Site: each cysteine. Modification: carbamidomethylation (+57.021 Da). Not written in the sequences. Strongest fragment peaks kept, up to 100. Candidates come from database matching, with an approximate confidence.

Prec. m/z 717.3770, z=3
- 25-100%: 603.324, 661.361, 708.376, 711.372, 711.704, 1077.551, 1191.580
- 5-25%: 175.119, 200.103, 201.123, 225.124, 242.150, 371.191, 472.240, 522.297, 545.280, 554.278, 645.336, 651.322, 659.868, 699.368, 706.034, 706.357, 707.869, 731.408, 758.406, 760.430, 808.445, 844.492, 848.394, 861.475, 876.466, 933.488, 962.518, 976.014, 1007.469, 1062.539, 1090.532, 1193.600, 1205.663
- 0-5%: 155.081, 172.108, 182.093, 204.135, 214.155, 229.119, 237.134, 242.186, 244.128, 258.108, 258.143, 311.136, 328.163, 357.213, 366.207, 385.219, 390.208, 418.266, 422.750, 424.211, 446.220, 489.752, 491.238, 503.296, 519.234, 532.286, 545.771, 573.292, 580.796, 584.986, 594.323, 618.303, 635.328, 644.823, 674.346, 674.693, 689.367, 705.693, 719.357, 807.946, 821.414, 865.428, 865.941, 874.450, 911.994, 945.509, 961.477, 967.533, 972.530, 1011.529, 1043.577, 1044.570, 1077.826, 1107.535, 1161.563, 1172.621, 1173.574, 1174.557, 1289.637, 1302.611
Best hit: QAQAHVTELEAQLKAEQQK
Confidence: confident
Lower-ranked matches: none close
Mods: none | Chemical formula: C91H152N28O32 | Theoretical neutral mass: 2149.1127 Da | Mass error: -1.7 ppm | Bond coverage: 14 of 18 | Precursor neutral mass: 2149.109 Da
Annotated peaks:
731.408: y6
366.207: y6^2
844.492: y7 +L
422.750: y7^2
972.530: y8 +Q
1043.577: y9 +A
522.297: y9^2
1172.621: y10 +E
707.869: y12^2 +EL
758.406: y13^2 +T
807.946: y14^2 +V
876.466: y15^2 +H
911.994: y16^2 +A
976.014: y17^2 +Q
1011.529: y18^2 +A
674.693: y18^3
200.103: b2 +QA
328.163: b3 +Q
635.328: b6 +AHV
865.428: b8 +TE
489.752: b9^2 +L
1107.535: b10 +E
554.278: b10^2
874.450: b16^2
258.143: y2-NH3
385.219: y3-H2O
699.368: y12-NH3^2
182.093: b2-H2O
311.136: b3-NH3
519.234: b5-NH3
618.303: b6-NH3
719.357: b7-NH3
848.394: b8-NH3
424.211: b8-H2O^2
961.477: b9-NH3
1090.532: b10-NH3
545.280: b10-H2O^2
545.771: b10-NH3^2
1161.563: b11-NH3
580.796: b11-H2O^2
1289.637: b12-NH3
644.823: b12-H2O^2
865.941: b16-NH3^2
172.108: a2
711.372: prec-H2O^3
711.704: prec-NH3^3
201.123: internal VT
214.155: internal QL-CO
237.134: internal HV
242.150: internal QL
242.186: internal LK
258.108: internal EQ
808.445: y14^2 13C
Looks chimeric with: DIKDTTVGTLSQR, 2+, precursor 717.38. Ions: y1 175.119, b2 229.119, b3 357.213, y3 390.208, b4 472.240, y4 503.296, b5 573.292, y6 661.361, y7 760.430, y8 861.475, y10 1077.551

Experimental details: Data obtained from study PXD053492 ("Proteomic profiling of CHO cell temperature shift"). Organism of origin: Cricetulus griseus. Recorded for this sample: strain: CHO-K1 (monoclonal antibody producing); material: cells; medium: SFM-II; treatment: 37 °C (no shift). Cleaved with trypsin. Tandem mass spectra were obtained on Orbitrap Eclipse by means of HCD fragmentation.